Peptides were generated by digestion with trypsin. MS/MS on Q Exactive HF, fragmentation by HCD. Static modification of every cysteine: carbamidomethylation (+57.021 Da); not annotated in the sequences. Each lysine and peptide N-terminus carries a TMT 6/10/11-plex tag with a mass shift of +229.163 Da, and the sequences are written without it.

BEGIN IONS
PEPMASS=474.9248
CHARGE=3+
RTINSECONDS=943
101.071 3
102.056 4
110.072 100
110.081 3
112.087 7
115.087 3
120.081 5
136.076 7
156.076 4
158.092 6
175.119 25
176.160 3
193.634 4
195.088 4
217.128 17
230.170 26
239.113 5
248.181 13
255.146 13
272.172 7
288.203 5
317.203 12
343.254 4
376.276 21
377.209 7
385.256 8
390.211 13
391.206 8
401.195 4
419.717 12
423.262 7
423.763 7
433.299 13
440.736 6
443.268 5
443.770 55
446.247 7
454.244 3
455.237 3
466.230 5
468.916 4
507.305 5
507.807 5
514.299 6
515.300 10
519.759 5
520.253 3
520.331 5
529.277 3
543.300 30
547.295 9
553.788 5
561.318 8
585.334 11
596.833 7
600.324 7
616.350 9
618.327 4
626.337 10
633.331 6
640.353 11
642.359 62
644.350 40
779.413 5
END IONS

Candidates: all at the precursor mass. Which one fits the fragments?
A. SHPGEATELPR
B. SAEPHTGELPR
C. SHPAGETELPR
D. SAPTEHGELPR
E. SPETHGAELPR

Result: E, SPETHGAELPR.

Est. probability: 0.99
Explained peaks:
102.06	Imm-E
110.07	Imm-H
112.09	Imm-R-NH3
158.09	y1-NH3
175.12	y1
195.09	HG internal
230.17	whole tag
239.11	TH internal
255.15	y2-NH3
272.17	y2
317.20	b1
385.26	y3
390.21	y7++
391.21	b5++
419.72	b6++
440.74	y8++
455.24	b7++
468.92	precursor-H2O+++
514.30	y4
515.30	a3
519.76	b8++
543.30	b3
553.79	y10++
585.33	y5
616.35	a4
626.34	b4-H2O
642.36	y6
644.35	b4
779.41	y7